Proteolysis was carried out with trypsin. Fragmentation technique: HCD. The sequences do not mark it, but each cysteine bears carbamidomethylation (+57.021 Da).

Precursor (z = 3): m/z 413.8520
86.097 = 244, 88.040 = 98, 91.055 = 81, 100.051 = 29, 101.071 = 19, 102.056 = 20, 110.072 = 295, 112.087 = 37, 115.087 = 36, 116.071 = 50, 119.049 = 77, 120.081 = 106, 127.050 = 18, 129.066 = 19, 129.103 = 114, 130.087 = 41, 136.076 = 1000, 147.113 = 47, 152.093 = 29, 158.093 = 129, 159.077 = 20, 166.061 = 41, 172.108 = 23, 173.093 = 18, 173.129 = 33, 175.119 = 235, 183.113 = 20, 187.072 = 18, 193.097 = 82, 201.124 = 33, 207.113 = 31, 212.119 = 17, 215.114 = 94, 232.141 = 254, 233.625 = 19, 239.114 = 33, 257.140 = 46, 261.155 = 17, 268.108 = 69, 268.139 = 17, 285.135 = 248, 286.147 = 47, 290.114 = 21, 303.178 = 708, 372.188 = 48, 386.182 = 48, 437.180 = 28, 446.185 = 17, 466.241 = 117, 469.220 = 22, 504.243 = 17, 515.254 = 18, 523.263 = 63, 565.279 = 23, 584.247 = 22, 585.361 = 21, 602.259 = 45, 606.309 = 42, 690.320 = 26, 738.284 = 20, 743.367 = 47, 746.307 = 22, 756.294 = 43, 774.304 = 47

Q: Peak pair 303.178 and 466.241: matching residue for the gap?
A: The peaks are 163.063 apart, matching tyrosine (Y) with residue mass 163.063.

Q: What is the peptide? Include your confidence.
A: FHTTDDGYAGR
Posterior probability: 0.99
Could also be: none

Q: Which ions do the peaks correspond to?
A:
88.040 → imm. D
101.071 → int AG-28
110.072 → imm. H
112.087 → imm. R-17
120.081 → imm. F
129.066 → int AG
136.076 → imm. Y
152.093 → y3^2+
158.093 → y1-17
175.119 → y1
215.114 → y2-17
232.141 → y2
233.625 → y4^2+
239.114 → int HT
257.140 → a2
285.135 → b2
303.178 → y3
386.182 → b3
466.241 → y4
469.220 → b4-18
523.263 → y5
584.247 → b5-18
602.259 → b5
746.307 → a7
756.294 → b7-18
774.304 → b7

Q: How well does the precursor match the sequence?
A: The m/z calculates to 413.8511, so the error is +2.1 ppm.